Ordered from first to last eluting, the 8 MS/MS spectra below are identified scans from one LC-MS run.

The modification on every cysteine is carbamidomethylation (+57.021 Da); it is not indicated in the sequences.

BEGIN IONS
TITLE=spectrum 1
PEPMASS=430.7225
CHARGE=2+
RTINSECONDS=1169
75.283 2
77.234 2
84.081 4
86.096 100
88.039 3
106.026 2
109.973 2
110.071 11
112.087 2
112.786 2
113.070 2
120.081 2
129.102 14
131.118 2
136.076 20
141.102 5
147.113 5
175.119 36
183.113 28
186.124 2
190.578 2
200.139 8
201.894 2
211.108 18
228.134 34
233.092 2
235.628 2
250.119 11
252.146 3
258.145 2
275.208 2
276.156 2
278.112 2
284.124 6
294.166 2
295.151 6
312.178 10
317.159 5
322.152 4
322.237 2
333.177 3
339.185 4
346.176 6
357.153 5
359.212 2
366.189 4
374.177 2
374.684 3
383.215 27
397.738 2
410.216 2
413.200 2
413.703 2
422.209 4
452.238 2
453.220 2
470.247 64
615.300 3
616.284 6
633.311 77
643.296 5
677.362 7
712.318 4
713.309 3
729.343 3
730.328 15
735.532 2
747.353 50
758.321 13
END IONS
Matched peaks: immonium L/I 86.10 | immonium H 110.07 | immonium R-NH3 112.09 | immonium Y 136.08 | y1+ 175.12 | a2+ 200.14 | b2-NH3+ 211.11 | b2+ 228.13 | y4++ 235.63 | internal NY-CO 250.12 | internal NY 278.11 | y2-H2O+ 294.17 | y2-NH3+ 295.15 | y2+ 312.18 | y5++ 317.16 | y3-NH3+ 366.19 | y6++ 374.18 | y3+ 383.22 | p-NH3++ 422.21 | y4-H2O+ 452.24 | y4-NH3+ 453.22 | y4+ 470.25 | y5-H2O+ 615.30 | y5-NH3+ 616.28 | y5+ 633.31 | y6-H2O+ 729.34 | y6-NH3+ 730.33 | y6+ 747.35
Candidate peptides:
* LNYSAHR | 99%
Chemical formula: C37H57N13O11; Theoretical neutral mass: 859.4300 Da; Matched intensity: 76%; Backbone bonds with an ion: 6 of 6; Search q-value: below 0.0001

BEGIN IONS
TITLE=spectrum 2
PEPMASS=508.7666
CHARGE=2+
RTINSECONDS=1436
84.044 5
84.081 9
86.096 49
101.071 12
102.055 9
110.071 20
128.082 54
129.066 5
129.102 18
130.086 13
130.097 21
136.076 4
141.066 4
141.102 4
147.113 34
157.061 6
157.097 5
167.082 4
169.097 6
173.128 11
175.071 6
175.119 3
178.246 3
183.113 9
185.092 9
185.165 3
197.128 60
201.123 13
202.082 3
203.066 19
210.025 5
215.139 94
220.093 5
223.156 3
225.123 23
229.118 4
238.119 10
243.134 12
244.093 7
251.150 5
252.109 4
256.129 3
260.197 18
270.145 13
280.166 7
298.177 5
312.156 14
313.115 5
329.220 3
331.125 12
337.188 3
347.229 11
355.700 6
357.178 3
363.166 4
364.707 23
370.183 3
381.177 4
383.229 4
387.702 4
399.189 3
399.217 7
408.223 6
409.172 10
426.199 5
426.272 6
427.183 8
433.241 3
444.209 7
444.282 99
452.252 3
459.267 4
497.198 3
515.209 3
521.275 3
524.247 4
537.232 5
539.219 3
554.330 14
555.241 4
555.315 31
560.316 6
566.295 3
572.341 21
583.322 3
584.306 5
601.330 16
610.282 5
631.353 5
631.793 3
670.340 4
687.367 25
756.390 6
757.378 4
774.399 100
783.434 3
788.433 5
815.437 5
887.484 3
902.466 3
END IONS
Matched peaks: immonium E-H2O 84.04 | immonium K-NH3 84.08 | immonium L/I 86.10 | immonium Q 101.07 | a1+ 102.06 | y1-H2O+ 129.10 | y1-NH3+ 130.09 | y1+ 147.11 | internal PS-CO 157.10 | internal PS-H2O 167.08 | internal LS-CO 173.13 | internal SD-CO 175.07 | internal LS-H2O 183.11 | internal PS 185.09 | internal LS 201.12 | internal SD 203.07 | a2+ 215.14 | b2-H2O+ 225.12 | b2+ 243.13 | internal DQ 244.09 | y2+ 260.20 | internal PSI-H2O 280.17 | internal PSI 298.18 | b3-H2O+ 312.16 | internal SDQ-H2O 313.12 | y3-H2O+ 329.22 | internal SDQ 331.13 | y3+ 347.23 | y7++ 387.70 | y4-H2O+ 426.27 | b4-H2O+ 427.18 | internal LSDQ 444.21 | y4+ 444.28 | y5-H2O+ 554.33 | b5-H2O+ 555.24 | y5-NH3+ 555.32 | y5+ 572.34 | y6-NH3+ 670.34 | y6+ 687.37 | y7-H2O+ 756.39 | y7-NH3+ 757.38 | y7+ 774.40 | y8+ 887.48
Candidate peptides:
* ELSDQPSIK | 99%
Chemical formula: C43H73N11O17; Theoretical neutral mass: 1015.5186 Da; Matched intensity: 65%; Backbone bonds with an ion: 8 of 8; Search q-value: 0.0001

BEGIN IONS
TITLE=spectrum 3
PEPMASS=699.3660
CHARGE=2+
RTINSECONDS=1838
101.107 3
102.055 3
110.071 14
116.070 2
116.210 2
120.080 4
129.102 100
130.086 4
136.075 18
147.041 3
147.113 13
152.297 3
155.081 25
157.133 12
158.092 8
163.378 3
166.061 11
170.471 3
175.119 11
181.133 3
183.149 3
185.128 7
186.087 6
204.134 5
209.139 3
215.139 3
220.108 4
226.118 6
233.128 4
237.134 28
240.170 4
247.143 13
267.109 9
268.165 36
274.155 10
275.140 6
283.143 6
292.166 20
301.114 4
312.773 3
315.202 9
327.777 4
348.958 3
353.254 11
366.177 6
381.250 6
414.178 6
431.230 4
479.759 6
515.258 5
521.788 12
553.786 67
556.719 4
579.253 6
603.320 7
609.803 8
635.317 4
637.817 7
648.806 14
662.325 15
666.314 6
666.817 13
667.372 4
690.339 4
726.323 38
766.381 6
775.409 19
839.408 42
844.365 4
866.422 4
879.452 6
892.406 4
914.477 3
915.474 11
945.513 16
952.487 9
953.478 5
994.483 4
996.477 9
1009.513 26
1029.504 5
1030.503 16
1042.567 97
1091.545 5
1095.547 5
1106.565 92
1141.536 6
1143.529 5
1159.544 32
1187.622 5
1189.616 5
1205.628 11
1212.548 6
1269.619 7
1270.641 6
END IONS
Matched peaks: a1+ 101.11 | immonium E 102.06 | immonium F 120.08 | immonium Y 136.08 | y1-NH3+ 158.09 | y1+ 175.12 | internal PGI 268.17 | b2-H2O+ 274.16 | b2-NH3+ 275.14 | b2+ 292.17 | internal PGII 381.25 | internal YPGI 431.23 | y4-CH4SO+ 515.26 | y9-CH4SO++ 521.79 | y9++ 553.79 | y4+ 579.25 | y10-CH4SO++ 603.32 | y10++ 635.32 | y5-CH4SO+ 662.33 | y5+ 726.32 | y6-CH4SO+ 775.41 | y6+ 839.41 | y8-CH4SO+ 945.51 | y7+ 952.49 | y8+ 1009.51 | y9-CH4SO+ 1042.57 | y9+ 1106.57 | y10-CH4SO+ 1205.63 | y10+ 1269.62
Candidate peptides:
* KYPGIIFQM[Oxidation]ER | 99%
Chemical formula: C64H100N16O17S; Theoretical neutral mass: 1396.7173 Da; Matched intensity: 52%; Backbone bonds with an ion: 8 of 10; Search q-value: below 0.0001

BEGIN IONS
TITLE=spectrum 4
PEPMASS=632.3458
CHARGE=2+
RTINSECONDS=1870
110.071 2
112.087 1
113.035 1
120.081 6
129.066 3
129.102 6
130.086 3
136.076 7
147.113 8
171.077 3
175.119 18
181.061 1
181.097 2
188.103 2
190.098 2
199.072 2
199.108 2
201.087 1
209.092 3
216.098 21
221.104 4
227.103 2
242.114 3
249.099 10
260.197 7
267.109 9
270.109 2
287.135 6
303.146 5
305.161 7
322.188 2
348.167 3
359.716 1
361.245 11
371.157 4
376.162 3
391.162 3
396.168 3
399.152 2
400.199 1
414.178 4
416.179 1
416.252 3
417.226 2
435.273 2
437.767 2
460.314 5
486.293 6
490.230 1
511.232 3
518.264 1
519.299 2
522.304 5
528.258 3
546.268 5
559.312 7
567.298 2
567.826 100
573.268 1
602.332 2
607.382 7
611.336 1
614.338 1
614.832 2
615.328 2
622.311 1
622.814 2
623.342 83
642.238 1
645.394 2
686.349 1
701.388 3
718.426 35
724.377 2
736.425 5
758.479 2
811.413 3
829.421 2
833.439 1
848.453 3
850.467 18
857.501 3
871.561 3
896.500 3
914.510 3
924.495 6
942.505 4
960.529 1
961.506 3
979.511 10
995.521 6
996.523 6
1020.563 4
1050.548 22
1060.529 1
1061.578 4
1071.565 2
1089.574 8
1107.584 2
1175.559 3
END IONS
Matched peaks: immonium R-NH3 112.09 | immonium F 120.08 | immonium Y 136.08 | y1+ 175.12 | a2+ 199.11 | b2-H2O+ 209.09 | b2+ 227.10 | y2-NH3+ 305.16 | y2+ 322.19 | y6++ 359.72 | internal PYR 417.23 | y3+ 435.27 | y7++ 437.77 | y8++ 519.30 | y4+ 522.30 | b4-H2O+ 528.26 | b4+ 546.27 | y9-NH3++ 559.31 | y9++ 567.83 | p-H2O++ 623.34 | y6+ 718.43 | b6-H2O+ 724.38 | b7-H2O+ 811.41 | b7+ 829.42 | y7-NH3+ 857.50 | a8+ 914.51 | b8-H2O+ 924.50 | b8+ 942.51 | y8-NH3+ 1020.56 | a9+ 1061.58 | b9-H2O+ 1071.57 | b9+ 1089.57
Candidate peptides:
* EPYRPVSIFR | 99%
Chemical formula: C59H90N16O15; Theoretical neutral mass: 1262.6772 Da; Matched intensity: 55%; Backbone bonds with an ion: 8 of 9; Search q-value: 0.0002
Apparently also in the isolation window: TNAENEFVTIK [z=2] - y1+ 147.11 | b2+ 216.10 | y2+ 260.20 | b3+ 287.14 | y3+ 361.25 | b4+ 416.18 | y4+ 460.31 | y5+ 607.38 | y6+ 736.43 | y7+ 850.47 | y8+ 979.51 | y9+ 1050.55

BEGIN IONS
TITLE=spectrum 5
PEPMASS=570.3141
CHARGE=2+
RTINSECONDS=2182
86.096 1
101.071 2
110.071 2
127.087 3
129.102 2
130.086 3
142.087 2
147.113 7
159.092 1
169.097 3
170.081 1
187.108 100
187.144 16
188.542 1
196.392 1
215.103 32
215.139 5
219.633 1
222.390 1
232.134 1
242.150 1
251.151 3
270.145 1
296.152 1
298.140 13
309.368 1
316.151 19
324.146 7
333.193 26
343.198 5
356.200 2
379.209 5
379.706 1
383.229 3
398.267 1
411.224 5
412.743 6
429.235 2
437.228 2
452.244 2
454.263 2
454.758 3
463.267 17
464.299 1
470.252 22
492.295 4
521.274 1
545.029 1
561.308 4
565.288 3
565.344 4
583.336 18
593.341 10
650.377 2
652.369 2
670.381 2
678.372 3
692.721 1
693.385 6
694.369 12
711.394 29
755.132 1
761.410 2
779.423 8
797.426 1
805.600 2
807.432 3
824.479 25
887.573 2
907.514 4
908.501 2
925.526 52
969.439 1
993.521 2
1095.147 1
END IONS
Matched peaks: immonium L/I 86.10 | immonium Q 101.07 | immonium H 110.07 | y1-H2O+ 129.10 | y1-NH3+ 130.09 | y1+ 147.11 | immonium W 159.09 | a2+ 187.11 | internal TL-CO 187.14 | b2+ 215.10 | internal TL 215.14 | internal LQ 242.15 | internal LH 251.15 | internal HW-CO 296.15 | b3-H2O+ 298.14 | b3+ 316.15 | internal HW 324.15 | y2+ 333.19 | internal TLQ 343.20 | y5++ 356.20 | internal QLH 379.21 | b4-H2O+ 411.22 | y6++ 412.74 | b4+ 429.24 | internal LHW 437.23 | y3-H2O+ 452.24 | y7-H2O++ 454.26 | y7-NH3++ 454.76 | y7++ 463.27 | y3+ 470.25 | internal LQLH 492.30 | p-H2O++ 561.31 | internal QLHW 565.29 | y4+ 583.34 | b6-H2O+ 652.37 | b6+ 670.38 | y5-NH3+ 694.37 | y5+ 711.39 | b7+ 807.43 | y6+ 824.48 | y7-H2O+ 907.51 | y7-NH3+ 908.50 | y7+ 925.53 | b8+ 993.52
Candidate peptides:
* DVTLQLHWK | 99%
Chemical formula: C53H82N14O14; Theoretical neutral mass: 1138.6135 Da; Matched intensity: 87%; Backbone bonds with an ion: 7 of 8; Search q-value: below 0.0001

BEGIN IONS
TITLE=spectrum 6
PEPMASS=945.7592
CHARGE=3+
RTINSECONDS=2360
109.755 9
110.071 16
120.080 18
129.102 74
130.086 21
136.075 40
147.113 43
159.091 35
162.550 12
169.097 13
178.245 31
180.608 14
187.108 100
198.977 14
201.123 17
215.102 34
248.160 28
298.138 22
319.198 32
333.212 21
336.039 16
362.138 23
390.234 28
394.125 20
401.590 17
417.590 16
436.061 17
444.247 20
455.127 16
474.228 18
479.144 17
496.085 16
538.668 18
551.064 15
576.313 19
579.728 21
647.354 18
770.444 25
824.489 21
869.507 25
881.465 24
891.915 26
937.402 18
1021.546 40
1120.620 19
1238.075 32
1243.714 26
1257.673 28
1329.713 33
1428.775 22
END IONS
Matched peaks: immonium H 110.07 | immonium F 120.08 | y1-H2O+ 129.10 | y1-NH3+ 130.09 | immonium Y 136.08 | y1+ 147.11 | immonium W 159.09 | a2+ 187.11 | b2+ 215.10 | y2+ 248.16 | b3-CH4SO+ 298.14 | y3+ 319.20 | b3+ 362.14 | y4+ 390.23 | internal DDY 394.13 | internal M[Oxidation]TDD 479.14 | y5+ 576.31 | y6+ 647.35
Candidate peptides:
* DVM[Oxidation]TDDYVVKDHDYNQFSAWAATK | 90%
Chemical formula: C125H179N31O43S; Theoretical neutral mass: 2834.2494 Da; Matched intensity: 47%; Backbone bonds with an ion: 8 of 23; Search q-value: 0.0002
Apparently also in the isolation window: KVSFVAHVGFLGWQSVK [z=2] - y3+ 333.21 | y9+ 1021.55 | y10+ 1120.62 | y11+ 1257.67 | b13+ 1428.78

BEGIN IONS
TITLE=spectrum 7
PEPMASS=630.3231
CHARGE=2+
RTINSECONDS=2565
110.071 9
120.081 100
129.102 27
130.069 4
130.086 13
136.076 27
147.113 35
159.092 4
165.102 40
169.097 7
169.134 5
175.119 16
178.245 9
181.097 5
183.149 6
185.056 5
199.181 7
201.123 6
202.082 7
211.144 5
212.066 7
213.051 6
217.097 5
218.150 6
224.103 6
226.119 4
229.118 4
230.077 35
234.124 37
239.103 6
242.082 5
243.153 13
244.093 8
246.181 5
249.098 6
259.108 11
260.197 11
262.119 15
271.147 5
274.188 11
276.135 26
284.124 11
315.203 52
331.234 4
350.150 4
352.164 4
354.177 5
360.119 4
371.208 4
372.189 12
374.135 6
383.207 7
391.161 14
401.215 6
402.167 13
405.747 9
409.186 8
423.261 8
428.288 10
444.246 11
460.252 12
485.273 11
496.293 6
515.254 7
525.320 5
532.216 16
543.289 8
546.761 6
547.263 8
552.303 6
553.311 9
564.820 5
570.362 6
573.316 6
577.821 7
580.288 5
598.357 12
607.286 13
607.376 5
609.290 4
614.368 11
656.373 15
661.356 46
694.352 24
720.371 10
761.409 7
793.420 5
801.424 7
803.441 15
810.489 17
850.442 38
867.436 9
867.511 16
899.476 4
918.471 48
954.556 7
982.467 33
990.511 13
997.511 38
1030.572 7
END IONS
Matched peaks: y1-H2O+ 129.10 | y1-NH3+ 130.09 | immonium Y 136.08 | y1+ 147.11 | immonium W 159.09 | y2-NH3+ 201.12 | a2+ 202.08 | b2-H2O+ 212.07 | b2-NH3+ 213.05 | y2+ 218.15 | b2+ 230.08 | y3+ 315.20 | internal PVW 383.21 | y7++ 405.75 | y4+ 428.29 | internal PVWI 496.29 | y5+ 614.37 | y7+ 810.49 | y8+ 867.51 | y9+ 1030.57
Candidate peptides:
* DNYGPVWIPAK | 99%
Chemical formula: C60H86N14O16; Theoretical neutral mass: 1258.6346 Da; Matched intensity: 24%; Backbone bonds with an ion: 8 of 10; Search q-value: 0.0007
Apparently also in the isolation window: FQDFLM[Oxidation]GEVR [z=2] - y1+ 175.12 | y2+ 274.19 | b2+ 276.14 | b3+ 391.16 | y4+ 460.25 | y5+ 607.29 | y6+ 720.37 | y7+ 867.44 | y8+ 982.47

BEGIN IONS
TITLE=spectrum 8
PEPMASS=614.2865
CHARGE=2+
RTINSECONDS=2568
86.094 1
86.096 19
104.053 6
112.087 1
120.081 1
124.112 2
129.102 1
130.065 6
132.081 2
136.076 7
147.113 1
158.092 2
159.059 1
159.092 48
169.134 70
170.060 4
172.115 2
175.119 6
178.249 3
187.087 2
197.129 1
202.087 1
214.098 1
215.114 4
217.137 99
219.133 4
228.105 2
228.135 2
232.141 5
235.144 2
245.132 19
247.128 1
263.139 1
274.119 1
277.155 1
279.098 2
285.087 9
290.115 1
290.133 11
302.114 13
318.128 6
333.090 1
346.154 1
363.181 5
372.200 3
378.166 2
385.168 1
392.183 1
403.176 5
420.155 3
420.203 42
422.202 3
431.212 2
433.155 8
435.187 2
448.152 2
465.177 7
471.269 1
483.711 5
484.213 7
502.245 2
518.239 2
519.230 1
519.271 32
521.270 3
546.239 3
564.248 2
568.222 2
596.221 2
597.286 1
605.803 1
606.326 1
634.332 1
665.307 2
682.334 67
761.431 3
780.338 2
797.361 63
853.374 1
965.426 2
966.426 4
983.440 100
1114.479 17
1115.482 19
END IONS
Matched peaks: immonium L/I 86.10 | immonium M 104.05 | immonium R-NH3 112.09 | immonium Y 136.08 | y1-NH3+ 158.09 | immonium W 159.09 | y1+ 175.12 | y2-NH3+ 215.11 | a2+ 217.14 | y2+ 232.14 | internal YV-CO 235.14 | b2+ 245.13 | internal YV 263.14 | internal WD-CO 274.12 | internal DY 279.10 | internal MW-CO 290.13 | internal WD 302.11 | internal MW 318.13 | y3-NH3+ 346.15 | y3+ 363.18 | internal DYV 378.17 | y4-NH3+ 403.18 | y4+ 420.20 | b3+ 431.21 | internal MWD 433.16 | internal DYVG 435.19 | internal WDY 465.18 | y8-NH3++ 483.71 | y5-NH3+ 502.25 | a4+ 518.24 | y5+ 519.27 | b4+ 546.24 | internal WDYV 564.25 | internal MWDY 596.22 | y6-NH3+ 665.31 | y6+ 682.33 | y7-NH3+ 780.34 | y7+ 797.36 | y8-H2O+ 965.43 | y8+ 983.44 | y9+ 1114.48 | y9+ M+1 1115.48
Candidate peptides:
* IMWDYVGMGR | 99%
Chemical formula: C55H82N14O14S2; Theoretical neutral mass: 1226.5576 Da; Matched intensity: 80%; Backbone bonds with an ion: 9 of 9; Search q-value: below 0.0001

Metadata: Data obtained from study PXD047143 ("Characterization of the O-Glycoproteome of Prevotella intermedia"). The sample under study is from Prevotella intermedia ATCC 25611 = DSM 20706. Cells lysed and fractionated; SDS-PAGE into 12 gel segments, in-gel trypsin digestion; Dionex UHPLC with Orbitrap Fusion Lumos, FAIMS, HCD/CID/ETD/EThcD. Conditions of this sample: strain: ATCC 25611. The protease here was trypsin. Mass spectrometer: Orbitrap Fusion Lumos.